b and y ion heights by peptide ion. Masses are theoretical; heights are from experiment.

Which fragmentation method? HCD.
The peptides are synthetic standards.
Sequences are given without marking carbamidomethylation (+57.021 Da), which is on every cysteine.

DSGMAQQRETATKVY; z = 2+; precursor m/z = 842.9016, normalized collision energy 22
281.1496	3	y2
409.2445	7	y3
462.1653	2	b5
510.2922	4	y4
590.2239	1	b6
638.7830	4	b12++
647.8411	2	y11++
702.8304	18	b13++
741.8721	3	y13++
752.3646	100	b14++
785.3881	20	y14++
967.5208	1	y8
1104.4739	3	b10
1175.5110	7	b11
1276.5586	9	b12
1294.6750	2	y11

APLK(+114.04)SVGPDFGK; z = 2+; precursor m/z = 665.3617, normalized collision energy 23
147.1128	9	y1
169.0972	15	b2
204.1343	24	y2
282.1812	11	b3
351.2027	47	y3
466.2296	2	y4
524.3191	49	b4
524.7747	12	y9++
563.2824	20	y5
563.7982	2	b10++
581.3168	43	y10++
592.3090	2	b11++
611.3511	14	b5
620.3038	60	y6
629.8431	100	y11++
710.4196	34	b6
719.3723	19	y7
767.4410	17	b7
806.4043	63	y8
979.5207	32	b9
1048.5422	25	y9
1126.5891	14	b10
1161.6262	14	y10
1183.6106	6	b11

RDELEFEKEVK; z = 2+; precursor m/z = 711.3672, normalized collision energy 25
147.1128	15	y1
246.1812	50	y2
272.1353	10	b2
375.2238	14	y3
401.1779	5	b3
503.3188	20	y4
514.2620	6	b4
524.2589	5	b8++
588.7802	71	b9++
632.3614	3	y5
633.3167	4	y10++
638.3144	100	b10++
643.3046	23	b5
779.4298	6	y6
790.3730	10	b6
919.4156	41	b7
1021.5565	2	y8
1047.5105	26	b8
1150.5990	5	y9
1176.5531	51	b9
1275.6216	15	b10

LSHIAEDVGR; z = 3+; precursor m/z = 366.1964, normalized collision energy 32
166.1080	2	y3++
175.1190	29	y1
232.1404	95	y2
326.1767	3	b6++
331.2088	99	y3
338.1823	100	b3
446.2358	47	y4
448.7329	4	y8++
451.2664	16	b4
492.2489	5	y9++
522.3035	12	b5
575.2784	20	y5
646.3155	40	y6
651.3461	4	b6
759.3995	42	y7
766.3730	5	b7

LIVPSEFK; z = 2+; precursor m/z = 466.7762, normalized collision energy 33
147.1128	25	y1
227.1754	84	b2
294.1812	23	y2
304.1579	15	y5++
326.2438	2	b3
353.6921	3	y6++
423.2238	6	y3
510.2558	13	y4
607.3086	100	y5
706.3770	63	y6
819.4611	6	y7

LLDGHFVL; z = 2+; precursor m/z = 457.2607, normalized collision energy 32
132.1019	100	y1
227.1754	49	b2
231.1703	27	y2
378.2387	6	y3
515.2977	5	y4
536.2827	13	b5
572.3191	2	y5
683.3511	12	b6
687.3461	22	y6
782.4196	10	b7
800.4301	14	y7

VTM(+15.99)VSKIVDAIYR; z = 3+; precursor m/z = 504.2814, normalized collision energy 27
175.1190	7	y1
201.1234	25	b2
331.6807	3	b6++
338.1823	11	y2
348.1588	8	b3
368.7030	3	y6++
388.2227	4	b7++
447.2272	3	b4
451.2664	15	y3
489.2926	4	y8++
495.2704	7	b9++
522.3035	26	y4
532.8086	17	y9++
534.2592	3	b5
582.3428	32	y10++
637.3304	55	y5
655.8605	100	y11++
662.3542	6	b6
706.3843	58	y12++
736.3988	24	y6
775.4382	14	b7
849.4828	12	y7
874.5067	2	b8
1064.6099	3	y9

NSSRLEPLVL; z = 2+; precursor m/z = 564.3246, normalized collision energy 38
132.1019	21	y1
202.0822	5	b2
231.1703	17	y2
344.1747	7	b6++
392.7010	11	b7++
441.3072	2	y4
445.2154	12	b4
449.2431	3	b8++
558.2994	5	b5
687.3420	85	b6
784.3948	14	b7
897.4789	100	b8
926.5670	2	y8
996.5472	10	b9

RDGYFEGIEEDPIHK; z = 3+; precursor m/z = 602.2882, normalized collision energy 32
147.1128	9	y1
247.6579	8	y4++
272.1353	1	b2
284.1717	26	y2
305.1714	2	y5++
320.1479	2	b5++
329.1568	2	b3
384.6692	5	b6++
397.2558	3	y3
413.1799	5	b7++
434.2140	2	y7++
490.7560	2	y8++
492.2201	33	b4
494.3085	45	y4
519.2667	2	y9++
609.3355	15	y5
639.2885	36	b5
738.3781	22	y6
768.3311	23	b6
825.3526	100	b7
867.4207	47	y7
938.4366	17	b8
980.5048	4	y8
1037.5262	12	y9
1067.4792	5	b9
1166.5688	1	y10
1311.5488	4	b11
1521.6857	1	b13

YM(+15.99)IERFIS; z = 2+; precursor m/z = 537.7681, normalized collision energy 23
106.0499	10	y1
219.1339	6	y2
311.1060	41	b2
355.1705	3	b5++
424.1901	9	b3
428.7047	75	b6++
456.2364	4	y7++
485.2468	78	b7++
522.3035	7	y4
553.2327	3	b4
651.3461	25	y5
709.3338	6	b5
764.4301	100	y6
856.4022	50	b6
911.4655	11	y7
969.4863	12	b7